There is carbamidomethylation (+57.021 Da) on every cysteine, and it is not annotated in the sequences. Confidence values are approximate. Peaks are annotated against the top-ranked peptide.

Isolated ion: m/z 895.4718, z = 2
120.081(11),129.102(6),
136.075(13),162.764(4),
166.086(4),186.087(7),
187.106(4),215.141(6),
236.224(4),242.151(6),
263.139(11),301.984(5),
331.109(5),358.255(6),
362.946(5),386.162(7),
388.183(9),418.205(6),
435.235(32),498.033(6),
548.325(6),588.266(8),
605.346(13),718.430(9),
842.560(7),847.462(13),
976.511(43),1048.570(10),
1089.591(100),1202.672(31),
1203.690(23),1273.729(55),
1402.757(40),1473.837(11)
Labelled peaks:
435.235 → y3
548.325 → y4
605.346 → y5
718.430 → y6
847.462 → y7
976.511 → y8
1089.591 → y9
1202.672 → y10
1273.729 → y11
1402.757 → y12
388.183 → b4
588.266 → b6
418.205 → y3-NH3
186.087 → int NA
136.075 → immonium Y
ID: TTNAEAILEELGLPYR
Confidence: 0.99
Runners-up: none found
PTMs: none
Calculated mass: 1788.9258 Da
Mass error: +1.8 ppm
Matched intensity: 73%
Backbone bonds with an ion: 10 of 15
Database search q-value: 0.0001
Protein: Serine--tRNA ligase (serS, P61083)
Taxon: Staphylococcus aureus
Observed mass: 1788.929 Da
Residues the ladder does not order: T1-A4, P14-R16

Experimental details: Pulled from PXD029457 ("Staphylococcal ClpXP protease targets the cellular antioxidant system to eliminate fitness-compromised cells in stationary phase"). The sample was sourced from Staphylococcus aureus. The digest was prepared with trypsin. Spectrometer: Orbitrap Fusion Lumos.